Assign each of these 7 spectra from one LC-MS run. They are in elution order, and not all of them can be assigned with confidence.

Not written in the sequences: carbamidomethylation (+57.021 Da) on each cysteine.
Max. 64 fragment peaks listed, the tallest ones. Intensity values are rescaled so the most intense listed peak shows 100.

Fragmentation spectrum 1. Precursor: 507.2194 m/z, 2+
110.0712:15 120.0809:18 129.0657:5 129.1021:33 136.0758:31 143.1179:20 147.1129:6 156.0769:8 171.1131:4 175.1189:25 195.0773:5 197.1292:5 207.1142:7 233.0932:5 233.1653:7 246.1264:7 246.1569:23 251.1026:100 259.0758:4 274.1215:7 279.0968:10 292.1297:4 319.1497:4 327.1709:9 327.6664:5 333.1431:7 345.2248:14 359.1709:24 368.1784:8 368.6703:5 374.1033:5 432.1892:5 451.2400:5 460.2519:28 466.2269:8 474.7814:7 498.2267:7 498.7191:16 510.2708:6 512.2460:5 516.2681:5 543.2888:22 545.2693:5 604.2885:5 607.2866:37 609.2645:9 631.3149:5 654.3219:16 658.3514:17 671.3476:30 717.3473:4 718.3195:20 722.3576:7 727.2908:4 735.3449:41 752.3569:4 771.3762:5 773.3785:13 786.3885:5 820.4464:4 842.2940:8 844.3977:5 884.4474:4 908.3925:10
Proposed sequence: DYQM[Oxidation]DVAR
How sure: 99%
Assignments: 175.1189 y1, 246.1569 y2, 345.2248 y3, 460.2519 y4, 607.2866 y5, 735.3449 y6, 368.1784 y6++, 279.0968 b2, 543.2888 y5-CH4SO, 671.3476 y6-CH4SO, 718.3195 y6-NH3, 359.1709 y6-H2O++, 251.1026 a2, 143.1179 int(VA-CO), 171.1131 int(VA), 292.1297 int(YQ), 136.0758 Y immonium

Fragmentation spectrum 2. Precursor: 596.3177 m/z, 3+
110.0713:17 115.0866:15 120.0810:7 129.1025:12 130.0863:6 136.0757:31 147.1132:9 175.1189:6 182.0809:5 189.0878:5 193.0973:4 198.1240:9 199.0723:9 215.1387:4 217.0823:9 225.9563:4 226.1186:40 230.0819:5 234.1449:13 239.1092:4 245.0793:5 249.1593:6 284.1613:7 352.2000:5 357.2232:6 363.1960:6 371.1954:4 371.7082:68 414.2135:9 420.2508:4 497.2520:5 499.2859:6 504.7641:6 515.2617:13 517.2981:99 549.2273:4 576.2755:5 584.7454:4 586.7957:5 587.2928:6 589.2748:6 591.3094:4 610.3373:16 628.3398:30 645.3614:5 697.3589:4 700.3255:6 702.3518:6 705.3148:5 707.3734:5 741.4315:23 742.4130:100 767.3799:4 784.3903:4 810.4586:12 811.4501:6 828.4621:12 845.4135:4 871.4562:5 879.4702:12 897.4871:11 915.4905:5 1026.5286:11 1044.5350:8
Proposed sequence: YIHTLLSSEPQPSVSK as its M+1 isotope
How sure: 99%
Assignments: 147.1132 y1, 234.1449 y2, 420.2508 y4, 517.2981 y5, 645.3614 y6, 742.4130 y7, 371.7082 y7++, 871.4562 y8, 414.2135 b3, 515.2617 b4, 628.3398 b5, 741.4315 b6, 828.4621 b7, 915.4905 b8, 1044.5350 b9, 129.1025 y1-H2O, 130.0863 y1-NH3, 499.2859 y5-H2O, 363.1960 y7-NH3++, 497.2520 b4-H2O, 610.3373 b5-H2O, 810.4586 b7-H2O, 897.4871 b8-H2O, 1026.5286 b9-H2O, 249.1593 a2, 189.0878 int(SE-CO), 198.1240 int(PQ-CO), 199.0723 int(SE-H2O), 215.1387 int(TL), 217.0823 int(SE), 226.1186 int(PQ), 284.1613 int(PSV), 352.2000 int(IHT), 371.1954 int(PSVS), 110.0713 H immonium, 136.0757 Y immonium

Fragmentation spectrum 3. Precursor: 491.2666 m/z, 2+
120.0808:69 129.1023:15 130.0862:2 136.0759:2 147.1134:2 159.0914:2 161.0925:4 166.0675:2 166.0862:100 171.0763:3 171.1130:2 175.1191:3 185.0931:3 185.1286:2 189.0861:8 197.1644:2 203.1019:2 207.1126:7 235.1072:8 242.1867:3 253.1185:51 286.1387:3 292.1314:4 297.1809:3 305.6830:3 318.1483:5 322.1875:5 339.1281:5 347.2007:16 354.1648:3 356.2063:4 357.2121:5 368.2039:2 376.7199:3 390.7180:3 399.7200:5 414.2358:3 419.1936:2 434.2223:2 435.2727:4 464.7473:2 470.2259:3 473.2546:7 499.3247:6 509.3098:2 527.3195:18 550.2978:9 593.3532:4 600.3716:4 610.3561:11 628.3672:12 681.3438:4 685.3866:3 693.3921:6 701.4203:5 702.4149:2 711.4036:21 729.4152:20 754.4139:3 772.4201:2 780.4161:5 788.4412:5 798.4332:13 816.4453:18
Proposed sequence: KLDGLTTSF
How sure: 99%
Assignments: 166.0862 y1, 253.1185 y2, 354.1648 y3, 242.1867 b2, 357.2121 b3, 414.2358 b4, 527.3195 b5, 628.3672 b6, 729.4152 b7, 816.4453 b8, 235.1072 y2-H2O, 509.3098 b5-H2O, 610.3561 b6-H2O, 305.6830 b6-H2O++, 711.4036 b7-H2O, 356.2063 b7-H2O++, 798.4332 b8-H2O, 399.7200 b8-H2O++, 499.3247 a5, 600.3716 a6, 701.4203 a7, 161.0925 int(TS-CO), 171.0763 int(TS-H2O), 171.1130 int(GL), 185.0931 int(TT-H2O), 189.0861 int(TS), 203.1019 int(TT), 286.1387 int(LDG), 120.0808 F immonium

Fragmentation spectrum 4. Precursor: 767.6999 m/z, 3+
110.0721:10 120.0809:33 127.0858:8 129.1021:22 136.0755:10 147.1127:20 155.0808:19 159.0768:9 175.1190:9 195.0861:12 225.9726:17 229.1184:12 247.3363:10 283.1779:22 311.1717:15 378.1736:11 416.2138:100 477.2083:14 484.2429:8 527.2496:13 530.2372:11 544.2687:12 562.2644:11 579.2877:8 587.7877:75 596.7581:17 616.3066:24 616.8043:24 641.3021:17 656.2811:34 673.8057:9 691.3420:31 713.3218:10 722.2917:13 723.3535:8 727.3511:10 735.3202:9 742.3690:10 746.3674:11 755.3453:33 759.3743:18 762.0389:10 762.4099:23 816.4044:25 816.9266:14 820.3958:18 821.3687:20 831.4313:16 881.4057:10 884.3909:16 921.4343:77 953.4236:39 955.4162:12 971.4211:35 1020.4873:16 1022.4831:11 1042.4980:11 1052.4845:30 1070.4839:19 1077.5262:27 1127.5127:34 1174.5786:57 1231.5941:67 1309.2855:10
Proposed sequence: GHEGAGFVESVGPGVTEFQPGDK
How sure: 99%
Assignments: 147.1127 y1, 416.2138 y4, 544.2687 y5, 691.3420 y6, 820.3958 y7, 921.4343 y8, 1020.4873 y9, 1077.5262 y10, 1174.5786 y11, 587.7877 y11++, 1231.5941 y12, 616.3066 y12++, 195.0861 b2, 656.2811 b7, 755.3453 b8, 378.1736 b8++, 884.3909 b9, 971.4211 b10, 1070.4839 b11, 1127.5127 b12, 641.3021 b14++, 129.1021 y1-H2O, 527.2496 y5-NH3, 579.2877 y11-NH3++, 953.4236 b10-H2O, 477.2083 b10-H2O++, 1052.4845 b11-H2O, 727.3511 a8, 1042.4980 a11, 127.0858 int(GP-CO), 155.0808 int(GP), 229.1184 int(VE), 311.1717 int(VGPG), 484.2429 int(PGVTE), 110.0721 H immonium, 120.0809 F immonium, 616.8043 y12++ M+1

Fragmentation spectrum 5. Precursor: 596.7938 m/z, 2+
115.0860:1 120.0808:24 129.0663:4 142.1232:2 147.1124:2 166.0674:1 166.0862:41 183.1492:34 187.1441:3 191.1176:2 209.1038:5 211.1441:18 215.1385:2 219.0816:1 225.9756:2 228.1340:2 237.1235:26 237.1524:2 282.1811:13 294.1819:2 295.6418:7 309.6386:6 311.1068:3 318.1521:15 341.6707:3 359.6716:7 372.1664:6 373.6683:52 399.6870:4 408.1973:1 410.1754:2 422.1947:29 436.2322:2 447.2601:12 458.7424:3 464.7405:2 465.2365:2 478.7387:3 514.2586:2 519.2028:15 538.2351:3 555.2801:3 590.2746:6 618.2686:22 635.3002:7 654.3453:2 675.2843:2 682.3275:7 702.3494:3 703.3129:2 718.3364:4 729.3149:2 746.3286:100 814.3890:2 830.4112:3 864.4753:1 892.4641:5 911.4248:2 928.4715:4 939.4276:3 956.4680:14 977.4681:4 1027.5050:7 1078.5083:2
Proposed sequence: AHYM[Oxidation]VQPLAF
How sure: 99%
Assignments: 166.0862 y1, 237.1235 y2, 447.2601 y4, 209.1038 b2, 372.1664 b3, 519.2028 b4, 618.2686 b5, 309.6386 b5++, 746.3286 b6, 373.6683 b6++, 422.1947 b7++, 956.4680 b8, 478.7387 b8++, 1027.5050 b9, 514.2586 b9++, 682.3275 b6-CH4SO, 892.4641 b8-CH4SO, 590.2746 a5, 718.3364 a6, 928.4715 a8, 183.1492 int(PL-CO), 211.1441 int(PL), 228.1340 int(VQ), 282.1811 int(PLA), 311.1068 int(YM[Oxidation]), 410.1754 int(YM[Oxidation]V), 538.2351 int(YM[Oxidation]VQ), 120.0808 F immonium

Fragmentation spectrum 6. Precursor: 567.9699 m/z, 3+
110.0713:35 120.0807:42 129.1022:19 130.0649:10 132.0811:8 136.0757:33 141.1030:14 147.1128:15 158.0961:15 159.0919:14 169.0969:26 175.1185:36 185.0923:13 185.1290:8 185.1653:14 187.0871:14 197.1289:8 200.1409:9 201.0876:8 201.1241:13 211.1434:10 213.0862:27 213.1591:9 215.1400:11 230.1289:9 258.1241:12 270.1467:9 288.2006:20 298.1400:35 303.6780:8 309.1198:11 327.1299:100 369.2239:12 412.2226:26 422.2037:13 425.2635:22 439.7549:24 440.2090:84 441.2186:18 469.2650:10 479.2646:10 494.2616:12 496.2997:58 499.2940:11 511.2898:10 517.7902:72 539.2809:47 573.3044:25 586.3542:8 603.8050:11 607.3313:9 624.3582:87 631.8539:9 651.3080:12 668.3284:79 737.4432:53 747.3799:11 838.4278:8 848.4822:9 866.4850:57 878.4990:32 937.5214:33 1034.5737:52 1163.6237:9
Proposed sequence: DNVLPSHAEVHVNLR as its M+2 isotope
How sure: 45%
Assignments: 175.1185 y1, 288.2006 y2, 737.4432 y6, 369.2239 y6++, 866.4850 y7, 937.5214 y8, 469.2650 y8++, 539.2809 b5, 848.4822 y7-H2O, 511.2898 a5, 110.0713 H immonium

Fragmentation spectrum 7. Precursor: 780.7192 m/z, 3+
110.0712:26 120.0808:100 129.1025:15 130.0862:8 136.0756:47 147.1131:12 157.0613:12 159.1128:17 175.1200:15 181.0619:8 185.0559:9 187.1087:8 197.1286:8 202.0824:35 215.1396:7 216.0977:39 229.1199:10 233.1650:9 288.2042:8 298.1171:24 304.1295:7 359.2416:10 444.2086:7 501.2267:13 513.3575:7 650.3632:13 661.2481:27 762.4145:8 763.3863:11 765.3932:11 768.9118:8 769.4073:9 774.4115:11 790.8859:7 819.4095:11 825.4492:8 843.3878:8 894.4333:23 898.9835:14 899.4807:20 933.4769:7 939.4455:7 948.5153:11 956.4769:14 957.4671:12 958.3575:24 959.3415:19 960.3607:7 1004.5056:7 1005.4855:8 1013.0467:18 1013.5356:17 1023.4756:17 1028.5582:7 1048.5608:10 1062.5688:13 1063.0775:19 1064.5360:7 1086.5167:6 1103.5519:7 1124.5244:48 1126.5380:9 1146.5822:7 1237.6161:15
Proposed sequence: SVNEALN[Deamidated]NLFITEEDYQALR
How sure: 65%
Also possible: SVNEALNN[Deamidated]LFITEEDYQALR, 30%
Same sequence; the site is what is uncertain.
Assignments (top candidate): 175.1200 y1, 288.2042 y2, 359.2416 y3, 650.3632 y5, 765.3932 y6, 894.4333 y7, 1023.4756 y8, 1124.5244 y9, 1237.6161 y10, 187.1087 b2, 501.2267 b5, 843.3878 b8, 956.4769 b9, 1103.5519 b10, 939.4455 b9-NH3, 1086.5167 b10-NH3, 159.1128 a2, 197.1286 int(IT-H2O), 215.1396 int(IT), 229.1199 int(LN[Deamidated]), 120.0808 F immonium, 136.0756 Y immonium

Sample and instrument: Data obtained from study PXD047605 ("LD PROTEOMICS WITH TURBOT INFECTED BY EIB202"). The sample was obtained from Scophthalmus maximus. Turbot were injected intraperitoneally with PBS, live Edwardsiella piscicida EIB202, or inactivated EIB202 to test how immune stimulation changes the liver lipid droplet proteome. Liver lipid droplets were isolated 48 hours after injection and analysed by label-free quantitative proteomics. Liver homogenised in sucrose buffer, lipid droplets purified by ultracentrifugation and washing, proteins extracted; 4D label-free LC-MS/MS on Q Exactive HF. Cleaved with trypsin. The fragmentation method was HCD, and the measurements were made on Q Exactive HF.